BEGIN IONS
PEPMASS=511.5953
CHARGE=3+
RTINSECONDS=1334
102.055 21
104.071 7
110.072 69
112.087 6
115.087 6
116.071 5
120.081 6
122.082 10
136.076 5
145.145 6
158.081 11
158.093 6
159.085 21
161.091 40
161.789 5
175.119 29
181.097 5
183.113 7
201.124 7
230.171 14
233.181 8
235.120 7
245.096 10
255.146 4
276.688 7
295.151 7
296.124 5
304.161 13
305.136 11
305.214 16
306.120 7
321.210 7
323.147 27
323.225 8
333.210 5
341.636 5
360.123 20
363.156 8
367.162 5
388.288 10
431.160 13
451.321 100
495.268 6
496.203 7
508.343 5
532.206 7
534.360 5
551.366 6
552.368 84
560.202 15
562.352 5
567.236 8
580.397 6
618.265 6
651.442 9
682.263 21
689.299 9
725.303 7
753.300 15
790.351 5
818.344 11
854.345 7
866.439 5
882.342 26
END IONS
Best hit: ANHPM[+15.9949]DAEVTK[+304.2071] (confident, 98%)
Modified residues: oxidation on M5 and a TMTpro tag on K11
Chemical formula: C58[13C]7H106N16[15N]2O22S
Explained intensity: 65%
Backbone bonds with an ion: 7 of 10
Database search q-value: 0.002
Taxon: Homo sapiens
Neutral mass: 1531.764 Da
Order not fixed by the main ion series: A1-H3, P4-M5
Marked peaks: y1 451.32, y2 552.37, y2 2+ 276.69, y3 651.44, b3 323.15, b5 567.24, b6 682.26, b6 2+ 341.64, b7 753.30, b8 882.34, y2-H2O 534.36, b3-H2O 305.14, b3-NH3 306.12, b6-CH4SO 618.27, b7-CH4SO 689.30, b8-CH4SO 818.34, a2 158.09, a3 295.15, a7 725.30, a8 854.35, internal VT-H2O 183.11, internal VT 201.12, internal HP 235.12, internal PM[+15.9949] 245.10, internal PM[+15.9949]D 360.12, internal PM[+15.9949]DA 431.16, internal PM[+15.9949]DAE 560.20, imm(E) 102.06, imm(H) 110.07, tag ion 305.21

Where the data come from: Taxonomy: Homo sapiens. PC3 cells treated with gemfibrozil or DMSO, heat-challenged at several temperatures, soluble proteins digested, TMT16 labelled and pooled per temperature, fractionated offline, analysed on a Q Exactive. Enzyme used for proteolysis: trypsin. Spectra were recorded on Q Exactive using HCD fragmentation.